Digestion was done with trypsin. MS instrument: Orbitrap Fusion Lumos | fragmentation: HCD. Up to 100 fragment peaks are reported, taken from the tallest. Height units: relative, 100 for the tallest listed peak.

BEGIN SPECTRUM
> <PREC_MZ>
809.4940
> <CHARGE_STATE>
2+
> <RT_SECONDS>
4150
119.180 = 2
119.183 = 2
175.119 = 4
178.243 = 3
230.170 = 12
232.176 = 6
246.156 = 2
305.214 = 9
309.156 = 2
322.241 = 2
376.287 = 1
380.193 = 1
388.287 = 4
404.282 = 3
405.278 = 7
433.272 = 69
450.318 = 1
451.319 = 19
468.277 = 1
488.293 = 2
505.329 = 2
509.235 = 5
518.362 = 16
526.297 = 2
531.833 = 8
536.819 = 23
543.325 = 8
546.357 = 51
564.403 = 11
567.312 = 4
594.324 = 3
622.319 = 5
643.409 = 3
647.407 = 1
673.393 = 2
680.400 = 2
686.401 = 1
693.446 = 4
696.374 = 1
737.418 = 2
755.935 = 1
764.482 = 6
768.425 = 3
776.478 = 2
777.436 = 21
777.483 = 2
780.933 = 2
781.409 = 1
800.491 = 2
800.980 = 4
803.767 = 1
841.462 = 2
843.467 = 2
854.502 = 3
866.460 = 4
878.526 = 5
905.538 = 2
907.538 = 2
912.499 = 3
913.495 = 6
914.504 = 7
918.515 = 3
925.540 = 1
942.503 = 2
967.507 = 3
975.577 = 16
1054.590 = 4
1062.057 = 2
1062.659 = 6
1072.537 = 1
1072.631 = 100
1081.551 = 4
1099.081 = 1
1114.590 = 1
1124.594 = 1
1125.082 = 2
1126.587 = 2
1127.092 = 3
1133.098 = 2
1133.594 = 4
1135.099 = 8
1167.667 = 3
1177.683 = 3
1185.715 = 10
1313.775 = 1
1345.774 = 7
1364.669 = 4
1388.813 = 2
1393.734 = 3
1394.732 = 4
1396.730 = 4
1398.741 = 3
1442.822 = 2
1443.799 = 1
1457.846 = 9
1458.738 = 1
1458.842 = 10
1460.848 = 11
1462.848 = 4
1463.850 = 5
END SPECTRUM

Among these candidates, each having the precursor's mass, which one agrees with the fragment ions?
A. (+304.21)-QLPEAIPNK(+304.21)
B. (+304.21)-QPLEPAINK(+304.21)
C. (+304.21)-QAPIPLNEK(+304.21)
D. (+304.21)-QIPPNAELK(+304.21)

Choice D ((+304.21)-QIPPNAELK(+304.21)). The matched b and y ions number 10 for A, 7 for B, 4 for C and 17 for D.

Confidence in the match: near certain
Identified fragments: {"tag ion": 305.21, "int(PPN)": 309.16, "int(PPNA)": 380.19, "a1": 405.28, "b1": 433.27, "y1": 451.32, "y6^2": 488.29, "int(PPNAE)": 509.24, "a2": 518.36, "y7^2": 536.82, "b2": 546.36, "y2": 564.40, "int(PPNAEL)": 622.32, "b3": 643.41, "y3": 693.45, "y4": 764.48, "p-H2O^2": 800.49, "p-NH3^2": 800.98, "b5": 854.50, "y5": 878.53, "b6-H2O": 907.54, "b6": 925.54, "y6": 975.58, "b7": 1054.59, "y7": 1072.63, "b8": 1167.67, "y8": 1185.72}